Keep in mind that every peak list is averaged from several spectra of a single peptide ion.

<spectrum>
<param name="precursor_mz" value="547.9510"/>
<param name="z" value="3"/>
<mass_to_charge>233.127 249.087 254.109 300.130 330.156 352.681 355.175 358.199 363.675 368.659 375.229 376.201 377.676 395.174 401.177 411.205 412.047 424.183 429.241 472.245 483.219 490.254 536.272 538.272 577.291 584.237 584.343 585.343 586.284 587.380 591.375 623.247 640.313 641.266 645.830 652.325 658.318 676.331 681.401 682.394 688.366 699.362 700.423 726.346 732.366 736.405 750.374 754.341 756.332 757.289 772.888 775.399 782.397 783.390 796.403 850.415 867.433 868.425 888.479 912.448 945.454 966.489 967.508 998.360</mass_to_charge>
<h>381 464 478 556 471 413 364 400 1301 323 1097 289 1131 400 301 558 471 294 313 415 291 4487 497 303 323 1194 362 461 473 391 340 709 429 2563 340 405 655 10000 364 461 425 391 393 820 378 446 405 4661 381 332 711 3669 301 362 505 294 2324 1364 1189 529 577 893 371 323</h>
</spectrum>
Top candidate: PYAHDGLLVWDSIR
Confidence in the match: near certain, 99%
Modifications: none
Theoretical neutral mass: 1640.8311 Da
Matched intensity: 58%
Backbone bonds with an ion: 7 of 13
Stretches of unproven order: Y2-D5, G6-L7, S12-R14
Peak annotations: 233.127 a2, 330.156 y5-NH3++, 358.199 y3-NH3, 375.229 y3, 377.676 b7++, 401.177 int. VWD, 472.245 y4-H2O, 490.254 y4, 584.237 b5, 623.247 b6-H2O, 658.318 y5-H2O, 676.331 y5, 726.346 a7, 754.341 b7, 772.888 y13++, 775.399 y6, 888.479 y7, 966.489 b9, 967.508 b9 isotope

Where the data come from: This one is from Zea mays. MS/MS fragmentation: CID.